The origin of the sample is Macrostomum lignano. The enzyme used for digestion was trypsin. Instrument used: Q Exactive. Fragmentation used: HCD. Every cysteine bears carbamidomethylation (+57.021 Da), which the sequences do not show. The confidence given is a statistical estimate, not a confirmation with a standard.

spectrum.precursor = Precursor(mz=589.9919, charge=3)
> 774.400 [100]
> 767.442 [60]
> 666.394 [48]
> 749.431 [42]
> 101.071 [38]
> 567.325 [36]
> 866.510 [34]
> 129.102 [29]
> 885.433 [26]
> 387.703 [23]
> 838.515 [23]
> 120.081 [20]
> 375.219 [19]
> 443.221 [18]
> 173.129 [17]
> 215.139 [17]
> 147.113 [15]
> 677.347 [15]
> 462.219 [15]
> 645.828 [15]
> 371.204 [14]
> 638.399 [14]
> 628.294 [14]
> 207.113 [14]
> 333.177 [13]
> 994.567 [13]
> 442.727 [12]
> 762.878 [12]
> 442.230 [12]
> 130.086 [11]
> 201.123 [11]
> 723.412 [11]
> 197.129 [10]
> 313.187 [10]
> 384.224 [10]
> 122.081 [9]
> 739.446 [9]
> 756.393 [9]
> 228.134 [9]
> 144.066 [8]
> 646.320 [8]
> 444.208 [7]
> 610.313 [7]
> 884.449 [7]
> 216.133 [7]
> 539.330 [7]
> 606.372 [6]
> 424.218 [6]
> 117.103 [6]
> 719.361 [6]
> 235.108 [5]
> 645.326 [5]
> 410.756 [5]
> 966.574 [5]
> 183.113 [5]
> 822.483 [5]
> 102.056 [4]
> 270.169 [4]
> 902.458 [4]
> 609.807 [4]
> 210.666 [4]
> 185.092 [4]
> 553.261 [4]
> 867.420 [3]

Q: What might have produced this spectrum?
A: (ac)-TARPVVTVQPSKEGEK - firm

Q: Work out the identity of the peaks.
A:
  774.400 y_7
  767.442 b_7
  666.394 b_6
  749.431 b_7-H2O
  101.071 imm(Q)
  567.325 b_5
  866.510 b_8
  129.102 y_1-H2O
  885.433 y_8-NH3
  387.703 y_7++
  838.515 a_8
  375.219 b_7-H2O++
  443.221 y_8-NH3++
  173.129 internal-VT-CO
  147.113 y_1
  677.347 y_6
  462.219 y_4
  371.204 b_3
  638.399 a_6
  628.294 internal-PSKEGE
  333.177 y_3
  994.567 b_9
  442.727 y_8-H2O++
  442.230 internal-PSKE
  130.086 y_1-NH3
  201.123 internal-VT
  197.129 internal-PV
  313.187 internal-PSK
  384.224 b_7++
  739.446 a_7
  756.393 y_7-H2O
  228.134 internal-VQ
  144.066 b_1
  444.208 y_4-H2O
  884.449 y_8-H2O
  216.133 internal-SK
  539.330 a_5
  966.574 a_9
  183.113 internal-VT-H2O
  102.056 imm(E)
  902.458 y_8
  185.092 internal-PS

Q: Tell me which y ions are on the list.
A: y1, y3, y4, y6, y7 and y8.